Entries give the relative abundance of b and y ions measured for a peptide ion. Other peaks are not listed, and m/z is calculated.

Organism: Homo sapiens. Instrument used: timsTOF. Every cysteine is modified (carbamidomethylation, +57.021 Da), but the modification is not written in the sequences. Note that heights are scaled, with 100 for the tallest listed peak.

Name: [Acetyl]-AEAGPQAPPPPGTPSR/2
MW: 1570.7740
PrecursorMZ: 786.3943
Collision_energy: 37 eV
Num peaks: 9
314.135 57 b(3)
359.204 98 y(3)
371.156 61 b(4)
596.267 82 b(6)
667.305 57 b(7)
711.378 39 y(7)
808.431 100 y(8)
905.484 74 y(9)
976.521 52 y(10)

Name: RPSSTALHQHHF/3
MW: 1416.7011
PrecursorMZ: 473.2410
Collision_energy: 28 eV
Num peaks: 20
303.145 34 y(2)
425.730 56 b(8) 2+
428.225 100 b(4)
440.204 75 y(3)
489.759 54 b(9) 2+
529.273 27 b(5)
539.265 31 y(9) 2+
558.289 31 b(10) 2+
568.263 59 y(4)
582.781 55 y(10) 2+
600.310 74 b(6)
626.818 54 b(11) 2+
631.307 71 y(11) 2+
705.322 36 y(5)
713.394 58 b(7)
818.406 42 y(6)
850.453 16 b(8)
978.512 43 b(9)
990.490 19 y(8)
1115.570 25 b(10)

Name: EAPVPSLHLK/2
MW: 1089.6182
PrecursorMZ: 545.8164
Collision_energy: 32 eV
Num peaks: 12
260.197 13 y(2)
298.140 15 b(3)
397.256 20 y(3)
510.340 8 y(4)
581.293 11 b(6)
597.372 8 y(5)
694.377 10 b(7)
694.425 100 y(6)
793.493 5 y(7)
831.436 6 b(8)
890.546 42 y(8)
944.520 14 b(9)